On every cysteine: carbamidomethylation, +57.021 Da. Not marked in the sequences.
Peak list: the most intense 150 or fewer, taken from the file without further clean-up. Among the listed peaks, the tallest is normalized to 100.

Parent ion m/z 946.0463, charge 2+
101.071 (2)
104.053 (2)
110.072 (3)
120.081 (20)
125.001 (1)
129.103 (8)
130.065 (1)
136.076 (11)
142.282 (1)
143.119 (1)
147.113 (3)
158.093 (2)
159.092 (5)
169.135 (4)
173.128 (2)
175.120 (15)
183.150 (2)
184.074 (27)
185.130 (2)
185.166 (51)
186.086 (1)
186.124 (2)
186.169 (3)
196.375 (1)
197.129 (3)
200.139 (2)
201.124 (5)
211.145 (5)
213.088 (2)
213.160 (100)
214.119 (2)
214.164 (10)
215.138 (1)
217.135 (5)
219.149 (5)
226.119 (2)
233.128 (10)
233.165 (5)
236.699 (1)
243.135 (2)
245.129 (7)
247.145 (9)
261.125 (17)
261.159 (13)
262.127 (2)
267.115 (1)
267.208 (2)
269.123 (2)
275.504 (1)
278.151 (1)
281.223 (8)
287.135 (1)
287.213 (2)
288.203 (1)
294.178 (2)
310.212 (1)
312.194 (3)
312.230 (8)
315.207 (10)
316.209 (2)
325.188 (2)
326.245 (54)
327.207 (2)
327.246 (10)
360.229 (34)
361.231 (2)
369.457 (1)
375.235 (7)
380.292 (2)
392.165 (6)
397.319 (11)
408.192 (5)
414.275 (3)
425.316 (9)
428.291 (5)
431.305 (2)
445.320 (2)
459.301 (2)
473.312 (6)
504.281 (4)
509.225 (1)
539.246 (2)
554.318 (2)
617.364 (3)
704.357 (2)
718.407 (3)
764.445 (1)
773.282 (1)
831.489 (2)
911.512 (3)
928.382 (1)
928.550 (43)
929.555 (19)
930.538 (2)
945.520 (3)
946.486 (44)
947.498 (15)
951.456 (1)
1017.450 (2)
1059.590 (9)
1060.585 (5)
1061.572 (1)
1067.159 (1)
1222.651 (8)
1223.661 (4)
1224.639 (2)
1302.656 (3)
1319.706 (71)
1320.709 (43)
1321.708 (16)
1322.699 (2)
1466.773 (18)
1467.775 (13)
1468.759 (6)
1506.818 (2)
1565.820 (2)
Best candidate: LVLVFPYMPLTLESLR (firm)
Modified residues: none; Chemical formula: C91H147N19O22S; Calculated mass: 1890.0689 Da; Error: +4.8 ppm; Matched intensity: 74%; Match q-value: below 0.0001; Species: Neurospora crassa; Precursor neutral mass: 1890.078 Da
Peak assignments: 104.053 immonium M | 120.081 immonium F | 136.076 immonium Y | 158.093 y1-NH3 | 173.128 SL-CO internal | 175.120 y1 | 183.150 PL-CO internal | 185.166 a2 | 186.169 a2 M+1 | 197.129 LT-H2O internal | 201.124 SL internal | 211.145 PL internal | 213.160 b2 | 214.164 b2 M+1 | 215.138 LT internal | 217.135 FP-CO internal | 219.149 VF-CO internal | 233.128 PY-CO internal | 243.135 LE internal | 245.129 FP internal | 247.145 VF internal | 261.125 PY internal | 262.127 PY internal M+1 | 288.203 y2 | 312.194 PLT internal | 312.230 VLV internal | 326.245 b3 | 327.246 b3 M+1 | 360.229 LVF internal | 361.231 LVF internal M+1 | 375.235 y3 | 392.165 PYM internal | 397.319 a4 | 408.192 FPY internal | 425.316 b4 | 459.301 VLVF internal | 504.281 y4 | 554.318 PLTLE internal | 617.364 y5 | 718.407 y6 | 831.489 y7 | 911.512 y8-NH3 | 928.550 y8 | 929.555 y8 M+1 | 1059.590 y9 | 1060.585 y9 M+1 | 1222.651 y10 | 1223.661 y10 M+1 | 1319.706 y11 | 1320.709 y11 M+1 | 1321.708 y11 M+2 | 1466.773 y12 | 1467.775 y12 M+1

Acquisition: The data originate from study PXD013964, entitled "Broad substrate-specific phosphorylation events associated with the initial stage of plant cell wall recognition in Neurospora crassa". Origin (species): Neurospora crassa. Conditions of this sample: strain: FGSC 2489; genotype: wild type; medium: Vogel's salts, pre-grown on 2% sucrose; treatment: D-xylose; dose: 2 mM; time: 2 minute. Digestion: trypsin. The data come from Q Exactive.